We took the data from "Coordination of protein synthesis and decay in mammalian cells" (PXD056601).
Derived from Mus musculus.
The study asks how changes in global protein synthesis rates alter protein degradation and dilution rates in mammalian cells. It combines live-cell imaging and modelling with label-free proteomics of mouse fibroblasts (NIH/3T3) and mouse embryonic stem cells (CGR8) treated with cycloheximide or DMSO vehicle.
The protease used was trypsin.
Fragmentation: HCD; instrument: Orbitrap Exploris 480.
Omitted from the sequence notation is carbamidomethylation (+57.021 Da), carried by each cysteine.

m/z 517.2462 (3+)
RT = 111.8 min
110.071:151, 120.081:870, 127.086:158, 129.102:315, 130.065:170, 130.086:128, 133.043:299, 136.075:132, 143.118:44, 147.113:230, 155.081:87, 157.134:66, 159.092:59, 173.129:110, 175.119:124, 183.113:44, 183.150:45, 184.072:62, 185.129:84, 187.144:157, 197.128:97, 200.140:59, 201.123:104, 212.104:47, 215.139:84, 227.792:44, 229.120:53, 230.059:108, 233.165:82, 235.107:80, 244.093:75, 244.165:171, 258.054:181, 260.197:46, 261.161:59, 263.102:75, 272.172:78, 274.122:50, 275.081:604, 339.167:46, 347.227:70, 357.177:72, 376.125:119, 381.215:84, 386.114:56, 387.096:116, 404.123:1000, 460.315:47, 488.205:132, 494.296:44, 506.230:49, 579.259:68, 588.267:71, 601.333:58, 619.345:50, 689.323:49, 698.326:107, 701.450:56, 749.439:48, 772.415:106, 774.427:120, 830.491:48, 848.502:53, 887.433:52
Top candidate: GPGVDLPSVDLSMPK and a calcium ion in place of two protons (+37.947 Da), position not fixed by the fragments
Conf.: low, 40%
Competing matches: TVWDWELMNDIK [very low, 10%]; something unlisted [low, 50%]
Another sequence also explains some of the peaks.
What each peak is (first sequence):
* 127.086 = a2
* 129.102 = y1-H2O
* 130.086 = y1-NH3
* 147.113 = y1
* 155.081 = b2
* 212.104 = b3
* 244.165 = y2
* 689.323 = y13-H2O++
* 698.326 = y13++